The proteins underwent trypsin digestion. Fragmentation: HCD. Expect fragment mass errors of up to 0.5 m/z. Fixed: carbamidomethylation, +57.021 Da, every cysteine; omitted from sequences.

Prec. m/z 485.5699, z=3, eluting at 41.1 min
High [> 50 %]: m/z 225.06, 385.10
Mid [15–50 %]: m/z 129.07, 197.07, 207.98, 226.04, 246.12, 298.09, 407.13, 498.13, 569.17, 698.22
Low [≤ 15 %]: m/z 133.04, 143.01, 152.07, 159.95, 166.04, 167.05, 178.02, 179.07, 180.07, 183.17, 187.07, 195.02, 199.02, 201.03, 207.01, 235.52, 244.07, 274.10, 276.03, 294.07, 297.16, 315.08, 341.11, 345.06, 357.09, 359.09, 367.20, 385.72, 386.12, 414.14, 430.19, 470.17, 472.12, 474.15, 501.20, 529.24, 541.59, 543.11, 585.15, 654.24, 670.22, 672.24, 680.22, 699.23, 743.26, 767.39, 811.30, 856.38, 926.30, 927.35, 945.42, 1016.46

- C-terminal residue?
  Proline, symbol P.

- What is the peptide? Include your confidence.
  SHCIAEIDKDAVP
Match confidence: 0.99

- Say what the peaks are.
  529.24 = y5; 225.06 = b2 +SH; 385.10 = b3 +C; 498.13 = b4 +I; 569.17 = b5 +A; 698.22 = b6 +E; 811.30 = b7 +I; 926.30 = b8 +D; 585.15 = b10++ +KD; 207.01 = b2-H2O; 207.98 = b2-NH3; 680.22 = b6-H2O; 357.09 = a3; 197.07 = a2 or y2-H2O; 699.23 = b6 iso1

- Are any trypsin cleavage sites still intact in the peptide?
  Count: 1. Location: after K9.

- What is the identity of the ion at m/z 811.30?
  The peak at m/z 811.30 is the ion b7, which here means the first 7 residues (SHCIAEI), charge 1+.

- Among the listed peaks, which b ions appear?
  b2, b3, b4, b5, b6, b7, b8 and b10.